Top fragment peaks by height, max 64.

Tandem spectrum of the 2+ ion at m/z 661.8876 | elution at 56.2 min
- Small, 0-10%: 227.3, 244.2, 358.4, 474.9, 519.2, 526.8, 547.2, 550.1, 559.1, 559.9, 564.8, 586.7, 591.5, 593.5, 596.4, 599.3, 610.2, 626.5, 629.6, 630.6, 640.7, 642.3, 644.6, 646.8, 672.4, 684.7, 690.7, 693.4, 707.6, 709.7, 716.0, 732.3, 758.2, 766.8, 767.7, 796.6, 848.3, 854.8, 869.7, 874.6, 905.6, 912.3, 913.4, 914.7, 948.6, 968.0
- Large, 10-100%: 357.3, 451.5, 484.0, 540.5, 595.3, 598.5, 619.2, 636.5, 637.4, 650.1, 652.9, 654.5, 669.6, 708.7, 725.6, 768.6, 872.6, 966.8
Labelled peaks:
mz,ion
451.5,y1+ +K[TMTpro]
598.5,y2+ +F
669.6,y3+ +A
768.6,y4+ +V
869.7,y5+ +T
966.8,y6+ +P
484.0,y6++
540.5,y7++ +L
244.2,b2+ +NE
357.3,b3+ +L
654.5,b6+ +PTV
725.6,b7+ +A
872.6,b8+ +F
227.3,b2-NH3+
636.5,b6-H2O+
707.6,b7-H2O+
626.5,a6+
652.9,precursor-H2O++
358.4,b3+ 13C
637.4,b6-H2O+ 13C
968.0,y6+ 13C
Best hit: NELPTVAFK[TMTpro]
Assignment confidence: almost certain, 99%
Next best: -
Chemical formula: C55[13C]7H100N12[15N]2O17
Monoisotopic mass: 1321.7566 Da
Intensity explained: 67%
Bond coverage: 7 of 8
Protein: Guanine nucleotide-binding protein-like 3-like protein (GNL3L, Q9NVN8)
Organism: Homo sapiens
Observed mass: 1321.761 Da

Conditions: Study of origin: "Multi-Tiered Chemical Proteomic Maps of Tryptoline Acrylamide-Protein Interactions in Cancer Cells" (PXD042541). Source species: Homo sapiens. Sample details: strain: Ramos; material: cells. Proteolytic enzyme: trypsin. Fragmentation = CID. The fragment scans are low resolution (about ±0.5 m/z).